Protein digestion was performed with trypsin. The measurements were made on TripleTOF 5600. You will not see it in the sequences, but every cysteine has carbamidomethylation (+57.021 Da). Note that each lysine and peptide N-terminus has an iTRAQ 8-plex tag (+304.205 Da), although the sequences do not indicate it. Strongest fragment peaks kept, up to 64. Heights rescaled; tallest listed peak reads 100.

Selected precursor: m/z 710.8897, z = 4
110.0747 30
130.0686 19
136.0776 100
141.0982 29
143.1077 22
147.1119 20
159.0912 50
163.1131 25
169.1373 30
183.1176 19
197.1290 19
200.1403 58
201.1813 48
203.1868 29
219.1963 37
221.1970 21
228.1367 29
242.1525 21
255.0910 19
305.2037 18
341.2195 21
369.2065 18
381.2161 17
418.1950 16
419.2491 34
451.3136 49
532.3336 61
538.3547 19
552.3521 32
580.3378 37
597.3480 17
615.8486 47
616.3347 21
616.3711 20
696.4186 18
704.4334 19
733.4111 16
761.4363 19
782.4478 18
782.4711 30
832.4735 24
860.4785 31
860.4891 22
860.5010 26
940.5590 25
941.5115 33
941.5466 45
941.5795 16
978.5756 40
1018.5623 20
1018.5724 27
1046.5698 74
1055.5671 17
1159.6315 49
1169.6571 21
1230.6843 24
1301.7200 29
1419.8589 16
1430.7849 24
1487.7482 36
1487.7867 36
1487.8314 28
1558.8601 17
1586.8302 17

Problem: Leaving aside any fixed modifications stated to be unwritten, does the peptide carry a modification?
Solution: No, none to report.

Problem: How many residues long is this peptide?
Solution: 20 amino acid residues.

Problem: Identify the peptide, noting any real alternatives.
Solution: RADNVWLAAEGVYLPVTETK
Match probability: 0.99
Runners-up: nothing close

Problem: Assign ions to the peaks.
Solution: {"Imm-Y": 136.0776, "Imm-W": 159.0912, "b4^2+": 381.2161, "y1": 451.3136, "b7^2+": 580.3378, "b8^2+": 615.8486, "y11-H2O^2+": 761.4363, "y4": 782.4478, "y13-H2O^2+": 832.4735, "b5": 860.4891, "y6": 978.5756, "a6": 1018.5724, "b6": 1046.5698, "b7": 1159.6315, "b8": 1230.6843, "b9": 1301.7200, "b10": 1430.7849, "b11": 1487.7867, "a12": 1558.8601, "b12": 1586.8302}

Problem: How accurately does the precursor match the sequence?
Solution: theoretical_mz=710.8996; error=-13.9 ppm.

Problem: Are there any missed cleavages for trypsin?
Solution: 1 missed: after R1.